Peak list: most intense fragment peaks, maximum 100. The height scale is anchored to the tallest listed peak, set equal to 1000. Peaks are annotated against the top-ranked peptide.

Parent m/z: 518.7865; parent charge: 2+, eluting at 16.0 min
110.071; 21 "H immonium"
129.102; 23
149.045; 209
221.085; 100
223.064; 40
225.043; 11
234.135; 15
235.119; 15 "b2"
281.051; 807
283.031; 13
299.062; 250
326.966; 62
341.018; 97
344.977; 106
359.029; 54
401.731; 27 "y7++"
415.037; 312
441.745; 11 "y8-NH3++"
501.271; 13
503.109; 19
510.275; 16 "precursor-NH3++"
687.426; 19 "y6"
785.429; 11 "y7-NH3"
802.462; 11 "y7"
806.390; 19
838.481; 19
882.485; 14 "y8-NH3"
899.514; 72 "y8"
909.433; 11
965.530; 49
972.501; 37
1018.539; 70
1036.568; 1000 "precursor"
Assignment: HPDLARRTA, 90%
Mods: none | Formula: C43H73N17O13 | Monoisotopic mass: 1035.5574 Da | Precursor error: +1.0 ppm | Explained intensity: 34% | Bonds covered: 3 of 8 | Observed mass: 1035.558 Da

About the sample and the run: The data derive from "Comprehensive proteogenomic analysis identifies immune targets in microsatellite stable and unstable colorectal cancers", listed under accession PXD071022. The sample analysed here came from Homo sapiens. The sample: material: primary tumor tissue (colon); clinical group: colorectal adenocarcinoma; extract: HLA class I peptides (W6/32 immunoprecipitation). Measurement was carried out with no protease digestion. Instrument used: Orbitrap Ascend.